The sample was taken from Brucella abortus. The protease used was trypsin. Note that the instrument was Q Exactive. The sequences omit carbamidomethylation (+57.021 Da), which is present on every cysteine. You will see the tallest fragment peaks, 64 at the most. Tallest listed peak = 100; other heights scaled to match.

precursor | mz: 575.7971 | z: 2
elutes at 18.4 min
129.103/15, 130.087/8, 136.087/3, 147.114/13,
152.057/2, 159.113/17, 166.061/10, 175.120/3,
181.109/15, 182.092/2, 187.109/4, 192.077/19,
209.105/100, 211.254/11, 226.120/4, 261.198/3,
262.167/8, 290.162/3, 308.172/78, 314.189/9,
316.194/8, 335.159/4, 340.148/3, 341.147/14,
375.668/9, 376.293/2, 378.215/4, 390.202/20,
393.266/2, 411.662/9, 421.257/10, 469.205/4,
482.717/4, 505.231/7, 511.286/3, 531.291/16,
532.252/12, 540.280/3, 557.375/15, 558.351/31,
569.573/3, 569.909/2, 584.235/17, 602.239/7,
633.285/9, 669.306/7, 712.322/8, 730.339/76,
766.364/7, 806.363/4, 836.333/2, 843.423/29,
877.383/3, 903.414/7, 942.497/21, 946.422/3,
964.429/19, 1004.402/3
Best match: AHVLPGADGADK (confidence 99%)
Mods: none; Calculated mass: 1149.5778 Da; Mass error: +1.6 ppm; Share of listed intensity explained: 60%; Source protein: histidine kinase (BruAb1_1642, Q57BM2); Organism: Brucella abortus; Observed mass: 1149.580 Da
Ion assignments: 129.103 y1-H2O, 130.087 y1-NH3, 147.114 y1, 181.109 a2, 209.105 b2, 226.120 int(PGA), 290.162 b3-H2O, 308.172 b3, 341.147 int(PGAD), 390.202 y4, 393.266 a4, 421.257 b4, 469.205 int(PGADGA), 505.231 y5, 540.280 y11++, 633.285 y7, 712.322 y8-H2O, 730.339 y8, 843.423 y9, 942.497 y10